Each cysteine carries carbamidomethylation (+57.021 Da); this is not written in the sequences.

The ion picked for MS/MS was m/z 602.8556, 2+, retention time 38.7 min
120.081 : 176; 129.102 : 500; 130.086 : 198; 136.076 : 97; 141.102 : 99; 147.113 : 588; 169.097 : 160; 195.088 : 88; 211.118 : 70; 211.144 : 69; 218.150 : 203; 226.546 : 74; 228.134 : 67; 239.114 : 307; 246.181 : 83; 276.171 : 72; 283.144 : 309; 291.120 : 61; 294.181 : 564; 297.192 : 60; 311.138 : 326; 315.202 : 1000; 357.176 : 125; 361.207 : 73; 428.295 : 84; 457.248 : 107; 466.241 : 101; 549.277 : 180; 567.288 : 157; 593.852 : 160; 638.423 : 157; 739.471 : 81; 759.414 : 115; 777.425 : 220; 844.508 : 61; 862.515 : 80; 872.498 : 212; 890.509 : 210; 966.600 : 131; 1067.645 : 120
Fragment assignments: 147.113 is y1 +K | 218.150 is y2 +A | 315.202 is y3 +P | 638.423 is y6 +PLL | 739.471 is y7 +T | 966.600 is y9 +NI | 1067.645 is y10 +T | 239.114 is b2 +HT | 466.241 is b4 +NI | 567.288 is b5 +T | 777.425 is b7 +PL | 890.509 is b8 +L | 129.102 is y1-H2O | 130.086 is y1-NH3 | 297.192 is y3-H2O | 549.277 is b5-H2O | 759.414 is b7-H2O | 872.498 is b8-H2O | 211.118 is a2 | 862.515 is a8 | 593.852 is p-H2O 2+ | 141.102 is int(PA-CO) | 169.097 is int(PA) | 211.144 is int(PL) | 228.134 is int(NI)
Match: HTNITPLLPAK (very high, 99%)
PTMs: none | Formula: C55H93N15O15 | Calculated mass: 1203.6976 Da | Matched intensity: 70% | Cleavages seen: 8 of 10 | Protein match: Periplasmic protein (DUF2233) (Ferpe_0083, H9U9Q2) | Protein's organism: Fervidobacterium pennivorans | Precursor neutral mass: 1203.697 Da | Residues the ladder does not order: N3-I4, P6-L7

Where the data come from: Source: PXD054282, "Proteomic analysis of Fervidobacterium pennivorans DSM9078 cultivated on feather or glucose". Biological source: Fervidobacterium pennivorans DSM 9078. Experimental condition: strain: DSM 9078; genome: CP003260. Digestion: trypsin. Spectrometer: Orbitrap Exploris 480.